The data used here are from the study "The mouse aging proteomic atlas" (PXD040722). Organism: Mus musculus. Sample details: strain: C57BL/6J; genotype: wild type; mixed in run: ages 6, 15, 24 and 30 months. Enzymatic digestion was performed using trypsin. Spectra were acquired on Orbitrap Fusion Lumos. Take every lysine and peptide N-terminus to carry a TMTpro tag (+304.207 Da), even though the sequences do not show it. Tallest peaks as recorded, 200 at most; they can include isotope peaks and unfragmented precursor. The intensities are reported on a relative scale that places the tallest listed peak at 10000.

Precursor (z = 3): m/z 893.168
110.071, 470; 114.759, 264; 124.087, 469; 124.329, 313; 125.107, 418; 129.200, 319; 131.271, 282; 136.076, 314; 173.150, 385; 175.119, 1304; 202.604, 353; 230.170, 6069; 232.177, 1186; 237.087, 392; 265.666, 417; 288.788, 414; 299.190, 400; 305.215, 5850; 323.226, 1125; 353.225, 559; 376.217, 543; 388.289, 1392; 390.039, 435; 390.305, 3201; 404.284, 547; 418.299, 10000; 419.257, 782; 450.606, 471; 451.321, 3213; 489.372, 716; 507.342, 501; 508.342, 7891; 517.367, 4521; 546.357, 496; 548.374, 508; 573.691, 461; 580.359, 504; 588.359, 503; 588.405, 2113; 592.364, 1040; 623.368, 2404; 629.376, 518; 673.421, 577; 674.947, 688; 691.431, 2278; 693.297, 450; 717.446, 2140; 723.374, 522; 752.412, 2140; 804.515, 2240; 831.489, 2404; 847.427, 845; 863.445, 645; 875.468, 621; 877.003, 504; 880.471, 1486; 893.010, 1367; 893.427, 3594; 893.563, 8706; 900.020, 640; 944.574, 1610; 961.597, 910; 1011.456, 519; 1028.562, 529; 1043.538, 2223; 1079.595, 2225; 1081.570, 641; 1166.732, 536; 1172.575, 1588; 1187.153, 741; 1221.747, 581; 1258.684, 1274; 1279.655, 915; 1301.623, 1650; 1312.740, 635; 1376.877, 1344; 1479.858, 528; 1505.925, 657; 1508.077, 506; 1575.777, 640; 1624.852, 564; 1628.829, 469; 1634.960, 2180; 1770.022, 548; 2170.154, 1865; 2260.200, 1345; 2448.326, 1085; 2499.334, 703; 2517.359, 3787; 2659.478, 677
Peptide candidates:
#1 LVAENLKEEYQEDGK (99%)
Chemical formula: C100[13C]21H196N22[15N]6O38
Calculated mass: 2676.4792 Da
Share of listed intensity explained: 49%
Source protein: Anoctamin-10 (Ano10, Q8BH79)
Protein positions: 642-656
Species: Mus musculus
Precursor neutral mass: 2676.482 Da
Stretches of unproven order: none
Fragment annotation: 136.076 [immonium Y], 305.215 [cleaved tag], 390.305 [a1], 418.299 [b1], 451.321 [y1], 489.372 [a2], 508.342 [y2], 517.367 [b2], 588.405 [b3], 623.368 [y3], 717.446 [b4], 752.412 [y4], 831.489 [b5], 863.445 [y5-NH3], 880.471 [y5], 944.574 [b6], 1043.538 [y6], 1172.575 [y7], 1301.623 [y8], 1376.877 [b7], 1505.925 [b8], 1634.960 [b9], 2170.154 [b13], 2260.200 [y14]